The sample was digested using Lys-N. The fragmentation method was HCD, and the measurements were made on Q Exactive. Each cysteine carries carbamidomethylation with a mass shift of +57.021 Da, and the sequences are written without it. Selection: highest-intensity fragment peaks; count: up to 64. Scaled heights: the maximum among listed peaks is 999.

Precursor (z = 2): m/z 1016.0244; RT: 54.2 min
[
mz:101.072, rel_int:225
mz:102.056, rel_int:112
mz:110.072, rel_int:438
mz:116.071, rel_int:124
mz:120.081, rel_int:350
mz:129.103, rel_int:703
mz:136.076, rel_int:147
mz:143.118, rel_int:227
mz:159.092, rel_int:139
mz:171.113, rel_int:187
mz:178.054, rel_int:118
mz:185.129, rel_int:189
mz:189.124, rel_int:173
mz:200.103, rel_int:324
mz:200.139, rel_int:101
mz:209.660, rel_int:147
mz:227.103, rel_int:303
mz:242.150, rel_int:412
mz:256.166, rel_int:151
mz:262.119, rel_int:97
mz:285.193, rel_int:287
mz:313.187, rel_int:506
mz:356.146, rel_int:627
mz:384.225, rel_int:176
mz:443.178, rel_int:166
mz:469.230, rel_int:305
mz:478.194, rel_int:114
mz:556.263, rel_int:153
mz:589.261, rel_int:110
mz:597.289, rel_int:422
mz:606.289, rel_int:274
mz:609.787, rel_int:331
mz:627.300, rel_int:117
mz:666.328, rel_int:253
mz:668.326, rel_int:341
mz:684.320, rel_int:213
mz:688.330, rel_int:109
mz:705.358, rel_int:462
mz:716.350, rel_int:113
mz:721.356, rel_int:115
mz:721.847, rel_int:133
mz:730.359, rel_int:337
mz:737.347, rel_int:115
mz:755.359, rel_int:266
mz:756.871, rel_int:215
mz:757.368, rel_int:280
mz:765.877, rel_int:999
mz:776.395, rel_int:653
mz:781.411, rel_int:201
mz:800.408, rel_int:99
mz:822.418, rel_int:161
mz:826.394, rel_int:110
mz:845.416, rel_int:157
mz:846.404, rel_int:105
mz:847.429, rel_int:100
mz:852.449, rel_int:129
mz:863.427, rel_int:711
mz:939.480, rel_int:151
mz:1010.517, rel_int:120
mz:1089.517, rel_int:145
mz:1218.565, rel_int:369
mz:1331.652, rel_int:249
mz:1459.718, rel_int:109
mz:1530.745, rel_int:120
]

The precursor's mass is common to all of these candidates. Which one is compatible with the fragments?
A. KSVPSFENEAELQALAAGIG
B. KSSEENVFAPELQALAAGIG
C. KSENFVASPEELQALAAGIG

C
Matched b and y fragment ions: 11 for A, 11 for B and 15 for C.

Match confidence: 99%
Fragment assignments: y2 (189.124); b5 (606.289); b6 (705.358); b7 (776.395); b8 (863.427); b10 (1089.517); b11 (1218.565); b11^2+ (609.787); b12 (1331.652); b12^2+ (666.328); b13 (1459.718); b13^2+ (730.359); b14 (1530.745); b14^2+ (765.877); b15^2+ (822.418); y2-H2O (171.113); b5-NH3 (589.261); b6-NH3 (688.330); b8-H2O (845.416); b8-NH3 (846.404); b13-H2O^2+ (721.356); b13-NH3^2+ (721.847); b14-H2O^2+ (756.871); b14-NH3^2+ (757.368); AL internal (185.129); QA internal (200.103); PE internal (227.103); LQ internal (242.150); ALA internal (256.166); NF internal (262.119); LQA internal (313.187); PEE internal (356.146); QALA internal (384.225); SPEE internal (443.178); PEEL internal (469.230); SENF internal (478.194); PEELQ internal (597.289); PEELQA internal (668.326); immonium Q (101.072); immonium E (102.056); immonium F (120.081)